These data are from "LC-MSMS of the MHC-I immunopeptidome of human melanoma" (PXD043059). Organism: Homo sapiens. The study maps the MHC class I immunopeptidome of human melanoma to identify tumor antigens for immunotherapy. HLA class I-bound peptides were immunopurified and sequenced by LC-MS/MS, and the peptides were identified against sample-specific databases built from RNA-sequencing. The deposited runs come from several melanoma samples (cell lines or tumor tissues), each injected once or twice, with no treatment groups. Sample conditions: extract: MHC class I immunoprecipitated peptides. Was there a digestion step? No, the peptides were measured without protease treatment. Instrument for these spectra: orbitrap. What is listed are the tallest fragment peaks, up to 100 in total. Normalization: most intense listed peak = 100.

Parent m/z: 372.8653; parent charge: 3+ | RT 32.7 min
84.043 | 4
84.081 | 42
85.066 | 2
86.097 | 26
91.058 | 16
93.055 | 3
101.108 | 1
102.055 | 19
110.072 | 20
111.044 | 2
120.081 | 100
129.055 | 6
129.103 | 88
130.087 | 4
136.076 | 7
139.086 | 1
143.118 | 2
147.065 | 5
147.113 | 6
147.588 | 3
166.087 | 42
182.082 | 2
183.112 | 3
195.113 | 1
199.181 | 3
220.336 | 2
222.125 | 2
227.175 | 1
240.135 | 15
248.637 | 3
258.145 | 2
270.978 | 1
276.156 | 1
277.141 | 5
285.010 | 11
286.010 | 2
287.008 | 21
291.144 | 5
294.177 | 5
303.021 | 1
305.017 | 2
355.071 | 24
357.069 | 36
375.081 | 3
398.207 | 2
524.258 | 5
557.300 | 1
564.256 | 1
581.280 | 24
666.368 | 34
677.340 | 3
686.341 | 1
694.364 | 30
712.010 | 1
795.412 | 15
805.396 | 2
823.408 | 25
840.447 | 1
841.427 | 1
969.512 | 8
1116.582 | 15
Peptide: HRTEGLEKF, 99%
Modifications: none; Molecular formula: C49H77N15O15; Intensity explained: 60%; Bonds covered: 6 of 8; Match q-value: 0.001; From protein: 1-phosphatidylinositol 4,5-bisphosphate phosphodiesterase delta-1 (PLCD1, P51178); Species: Homo sapiens; Precursor neutral mass: 1115.574 Da; Residues the ladder does not order: H1-R2, T3-E4
Ion assignments: y1 166.087, b2^2+ 147.588, b4 524.258, b5 581.280, b5^2+ 291.144, b6 694.364, b7 823.408, b2-18 276.156, b2-17 277.141, b5-17 564.256, b6-17 677.340, b7-18 805.396, a6 666.368, a7 795.412, prec 1116.582, int(EK-18) 240.135, int(EK) 258.145, immonium K-17 84.081, immonium L/I 86.097, immonium K 101.108, immonium E 102.055, immonium H 110.072, immonium F 120.081